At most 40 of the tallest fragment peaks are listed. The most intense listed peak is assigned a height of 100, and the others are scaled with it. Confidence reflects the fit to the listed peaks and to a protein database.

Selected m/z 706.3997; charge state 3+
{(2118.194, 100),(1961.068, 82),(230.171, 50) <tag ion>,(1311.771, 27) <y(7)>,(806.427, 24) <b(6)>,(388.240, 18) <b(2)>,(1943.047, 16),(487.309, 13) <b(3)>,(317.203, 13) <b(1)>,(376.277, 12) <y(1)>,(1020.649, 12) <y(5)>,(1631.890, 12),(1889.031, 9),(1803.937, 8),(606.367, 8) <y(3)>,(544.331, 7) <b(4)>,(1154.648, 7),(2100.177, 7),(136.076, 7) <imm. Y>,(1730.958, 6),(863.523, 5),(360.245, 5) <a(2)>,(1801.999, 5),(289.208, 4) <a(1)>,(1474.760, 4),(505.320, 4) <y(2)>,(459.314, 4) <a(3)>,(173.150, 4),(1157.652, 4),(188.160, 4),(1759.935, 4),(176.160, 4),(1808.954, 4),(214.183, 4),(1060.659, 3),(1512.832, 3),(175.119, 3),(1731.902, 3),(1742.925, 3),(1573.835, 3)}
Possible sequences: {"(+229.16)-SAVGFDYQGK(+229.16)TEK(+229.16)": "99%"}
Chemical formula: C87[13C]12H156N19[15N]3O28 | Monoisotopic mass: 2116.1773 Da | Precursor mass error: -0.0 ppm | Share of listed intensity explained: 41% | Bond coverage: 9 of 12 | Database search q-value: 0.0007 | Protein: Src substrate cortactin (CTTN, Q14247) | Protein positions: 172-184 | Neutral mass: 2116.177 Da | Stretches of unproven order: F5-D6, Y7-Q8, G9-K10

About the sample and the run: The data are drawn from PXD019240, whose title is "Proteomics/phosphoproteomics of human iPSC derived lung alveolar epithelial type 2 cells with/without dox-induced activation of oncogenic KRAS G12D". Taxon: Homo sapiens. The sample: strain: iPSC line with NKX2-1 GFP and SFTPC tdTomato reporters; material: iPSC-derived alveolar epithelial type 2 cells; genotype: doxycycline-inducible KRAS G12D in AAVS1; extract: whole proteome; tmt mix: doxycycline vs vehicle. Protein digestion was performed with trypsin. The peptides were measured on Q Exactive HF-X. Where isotope peaks gave a fragment's charge, it was converted to its singly charged m/z.